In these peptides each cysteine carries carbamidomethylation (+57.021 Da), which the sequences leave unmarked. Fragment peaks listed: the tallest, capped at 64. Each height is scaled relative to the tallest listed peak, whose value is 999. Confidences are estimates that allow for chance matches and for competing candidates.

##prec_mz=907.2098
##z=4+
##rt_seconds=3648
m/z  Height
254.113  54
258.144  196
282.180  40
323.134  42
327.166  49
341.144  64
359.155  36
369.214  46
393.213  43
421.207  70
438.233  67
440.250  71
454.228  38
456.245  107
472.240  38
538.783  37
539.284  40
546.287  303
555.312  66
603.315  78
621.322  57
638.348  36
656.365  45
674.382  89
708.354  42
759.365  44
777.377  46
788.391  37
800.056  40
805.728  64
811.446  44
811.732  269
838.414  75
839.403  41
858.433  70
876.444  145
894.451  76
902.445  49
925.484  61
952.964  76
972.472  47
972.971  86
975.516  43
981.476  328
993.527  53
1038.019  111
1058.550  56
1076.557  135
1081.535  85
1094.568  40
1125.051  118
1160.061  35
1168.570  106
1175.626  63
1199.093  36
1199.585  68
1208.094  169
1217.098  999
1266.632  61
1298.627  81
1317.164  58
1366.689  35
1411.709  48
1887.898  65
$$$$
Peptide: SGLYSLSSVVTVPSSSLGTQTYICNVNHKPSNTK (almost certain, 99%)
Chemical formula: C156H253N43O54S; Precursor error: +0.2 ppm; Cleavages seen: 22 of 33
Ion assignments:
b3+: 258.144
internal-PSSS: 359.155
a4+: 393.213
b4+: 421.207
internal-PSSSL: 472.240
y5+: 546.287
b6-H2O+: 603.315
b6+: 621.322
y6-H2O+: 656.365
y6+: 674.382
b7+: 708.354
b8-H2O+: 777.377
y7+: 811.446
y22+++: 811.732
y14++: 838.414
b9-H2O+: 876.444
b9+: 894.451
y15++: 902.445
y8+: 925.484
y16++: 952.964
y17-H2O++: 972.472
y17-NH3++: 972.971
b10-H2O+: 975.516
y17++: 981.476
b10+: 993.527
y18++: 1038.019
b11-H2O+: 1076.557
y19++: 1081.535
b11+: 1094.568
y20++: 1125.051
y21-NH3++: 1160.061
y21++: 1168.570
b12-H2O+: 1175.626
y22-H2O++: 1208.094
y22++: 1217.098
y23++: 1266.632
y11+: 1298.627
y24++: 1317.164
y25++: 1366.689
y12+: 1411.709
y16-NH3+: 1887.898

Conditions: organism=Homo sapiens. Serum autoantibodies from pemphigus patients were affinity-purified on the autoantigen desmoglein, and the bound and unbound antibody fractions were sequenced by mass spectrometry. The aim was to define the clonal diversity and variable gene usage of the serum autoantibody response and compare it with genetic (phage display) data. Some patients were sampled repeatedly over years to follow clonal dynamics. Serum IgG affinity-purified on desmoglein (Dsg1/Dsg3); bound and unbound fractions, heavy chains analysed, digested and run by LC-MS/MS on a Q Exactive Plus. The sample: material: serum antibodies; clinical group: pemphigus; extract: desmoglein affinity column unbound fraction; method: LC-MS/MS, Q Exactive Plus. Fragmentation | HCD.